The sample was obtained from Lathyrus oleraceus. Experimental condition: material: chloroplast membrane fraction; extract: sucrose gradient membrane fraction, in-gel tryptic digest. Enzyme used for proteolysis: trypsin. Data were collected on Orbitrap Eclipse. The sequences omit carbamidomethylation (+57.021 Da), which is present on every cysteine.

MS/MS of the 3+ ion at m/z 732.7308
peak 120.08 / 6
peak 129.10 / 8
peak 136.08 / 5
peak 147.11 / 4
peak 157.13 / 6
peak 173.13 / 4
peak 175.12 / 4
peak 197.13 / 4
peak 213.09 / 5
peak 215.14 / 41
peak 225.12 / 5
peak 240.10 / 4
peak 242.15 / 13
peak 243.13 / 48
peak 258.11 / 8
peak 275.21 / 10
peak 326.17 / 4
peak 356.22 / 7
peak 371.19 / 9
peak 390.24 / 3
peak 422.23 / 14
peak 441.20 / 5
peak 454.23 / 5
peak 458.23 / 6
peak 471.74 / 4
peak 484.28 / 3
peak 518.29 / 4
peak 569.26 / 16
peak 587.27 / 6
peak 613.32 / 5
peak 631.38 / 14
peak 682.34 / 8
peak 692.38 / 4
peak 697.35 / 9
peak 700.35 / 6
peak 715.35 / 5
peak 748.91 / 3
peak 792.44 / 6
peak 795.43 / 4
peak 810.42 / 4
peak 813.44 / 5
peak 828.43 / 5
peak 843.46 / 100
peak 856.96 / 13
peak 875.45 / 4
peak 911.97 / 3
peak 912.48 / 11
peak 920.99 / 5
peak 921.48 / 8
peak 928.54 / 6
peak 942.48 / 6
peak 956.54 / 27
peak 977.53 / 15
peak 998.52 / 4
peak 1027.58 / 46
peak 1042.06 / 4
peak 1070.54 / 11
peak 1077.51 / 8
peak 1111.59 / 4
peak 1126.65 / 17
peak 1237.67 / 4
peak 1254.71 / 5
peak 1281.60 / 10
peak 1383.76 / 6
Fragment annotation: y7 843.46, b2 243.13, y9 1027.58, a2 215.14, y8 956.54, y10 1126.65, internal PDLQD 569.26, y17²⁺ 977.53, y5 631.38, y7²⁺ 422.23, y15²⁺ 856.96, internal LQ 242.15, y16-NH3²⁺ 912.48, b9 1070.54, y2 275.21, internal ELQ 371.19, internal PDLQDK 697.35, b6-H2O 682.34, internal QE 258.11, y1-H2O 129.10, y16²⁺ isotope 921.48, b3 356.22, internal LQES 458.23, y14²⁺ 792.44, y12 1383.76, b8 942.48, b6 700.35, b7 813.44, internal PDLQ 454.23, internal PD 213.09, b5 613.32, y16²⁺ 920.99, b2-H2O 225.12, y11 1254.71, y11-NH3 1237.67, y1 147.11, internal QE-H2O 240.10, y12²⁺ 692.38, internal LPD 326.17, b7-H2O 795.43, y18²⁺ 1042.06, y4 518.29, y3 390.24, b4 484.28, y13²⁺ 748.91, y16-H2O²⁺ 911.97
Call: LELQESLEQVALPDLQDKK
ID confidence: confident, 99%
Elemental formula: C96H162N24O34 | Calculated mass: 2195.1685 Da | Mass error: +0.9 ppm | Explained intensity: 86% | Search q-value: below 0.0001 | Species: Pisum sativum | Order not shown by the fragments: P13-D14